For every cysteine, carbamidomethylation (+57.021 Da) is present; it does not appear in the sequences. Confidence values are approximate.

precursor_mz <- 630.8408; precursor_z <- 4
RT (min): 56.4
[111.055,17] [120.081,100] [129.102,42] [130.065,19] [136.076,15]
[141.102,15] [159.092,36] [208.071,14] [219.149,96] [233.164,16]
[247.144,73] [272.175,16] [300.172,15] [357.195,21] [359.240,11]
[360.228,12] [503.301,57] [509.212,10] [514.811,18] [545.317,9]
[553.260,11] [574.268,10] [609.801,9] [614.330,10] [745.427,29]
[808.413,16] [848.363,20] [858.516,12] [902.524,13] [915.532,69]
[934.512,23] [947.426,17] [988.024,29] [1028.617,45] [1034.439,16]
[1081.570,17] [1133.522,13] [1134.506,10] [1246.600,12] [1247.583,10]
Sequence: VFLWGSFRDNNGVIGLLEPMKK (fairly high, 90%)
Precursor error: -0.7 ppm | Explained intensity: 68% | Protein match: Regulator of chromosome condensation (RCC1, P18754) | Residues: 140-161 | Order not fixed by the main ion series: V1-F2, G5-V13, L17-E18, P19-K22
Ions assigned: y4 503.301 | y6 745.427 | y7 858.516 | y8 915.532 | y9 1028.617 | y9++ 514.811 | y18++ 988.024 | b2 247.144 | b3 360.228 | y1-H2O 129.102 | y5-H2O 614.330 | a2 219.149 | internal-LW-CO 272.175 | internal-LW 300.172 | internal-LWG 357.195 | Imm-F 120.081 | Imm-W 159.092

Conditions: The sample was prepared from Homo sapiens. Digested with trypsin. Fragmented by HCD.